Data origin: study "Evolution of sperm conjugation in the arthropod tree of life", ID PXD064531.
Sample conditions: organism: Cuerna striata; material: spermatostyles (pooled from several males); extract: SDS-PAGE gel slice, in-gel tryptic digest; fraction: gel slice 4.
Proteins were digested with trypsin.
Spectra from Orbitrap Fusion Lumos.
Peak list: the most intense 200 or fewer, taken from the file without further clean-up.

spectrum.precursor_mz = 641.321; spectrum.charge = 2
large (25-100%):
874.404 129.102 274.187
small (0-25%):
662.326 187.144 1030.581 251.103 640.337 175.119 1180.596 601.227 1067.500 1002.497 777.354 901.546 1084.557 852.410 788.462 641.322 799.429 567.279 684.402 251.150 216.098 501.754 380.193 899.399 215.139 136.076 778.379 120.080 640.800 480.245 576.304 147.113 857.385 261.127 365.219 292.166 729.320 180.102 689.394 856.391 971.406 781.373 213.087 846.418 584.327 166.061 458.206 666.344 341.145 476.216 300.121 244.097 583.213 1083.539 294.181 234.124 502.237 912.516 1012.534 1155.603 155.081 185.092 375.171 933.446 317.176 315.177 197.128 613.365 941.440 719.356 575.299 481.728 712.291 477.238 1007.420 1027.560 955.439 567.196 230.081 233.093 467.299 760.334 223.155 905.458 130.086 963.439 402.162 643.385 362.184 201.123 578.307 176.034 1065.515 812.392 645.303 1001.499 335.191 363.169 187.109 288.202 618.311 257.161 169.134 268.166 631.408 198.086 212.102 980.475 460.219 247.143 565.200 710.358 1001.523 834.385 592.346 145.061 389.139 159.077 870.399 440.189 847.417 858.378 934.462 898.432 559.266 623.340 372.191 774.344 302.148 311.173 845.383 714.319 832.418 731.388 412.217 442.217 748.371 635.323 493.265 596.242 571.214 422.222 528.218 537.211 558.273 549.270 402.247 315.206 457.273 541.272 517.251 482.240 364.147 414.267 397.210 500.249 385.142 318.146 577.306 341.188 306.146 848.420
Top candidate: TISQADVSN(deam)AFK
Est. probability: 90%
Modified residues: deamidation on N9 | Chemical formula: C55H88N14O21 | Explained intensity: 21% | Source protein: EF-hand domain-containing protein (g.12149, A0A1B6FKV5) | Position in protein: 56-67
Peak assignments: 147.113 y1 +K, 294.181 y2 +F, 365.219 y3 +A, 480.245 y4 +N(deam), 567.279 y5 +S, 666.344 y6 +V, 781.373 y7 +D, 852.410 y8 +A, 980.475 y9 +Q, 1067.500 y10 +S, 215.139 b2 +TI, 129.102 y1-H2O, 130.086 y1-NH3, 549.270 y5-H2O, 963.439 y9-NH3, 481.728 y9-H2O^2+, 197.128 b2-H2O, 412.217 b4-H2O, 187.144 a2, 641.322 precursor^2+, 120.080 Imm-F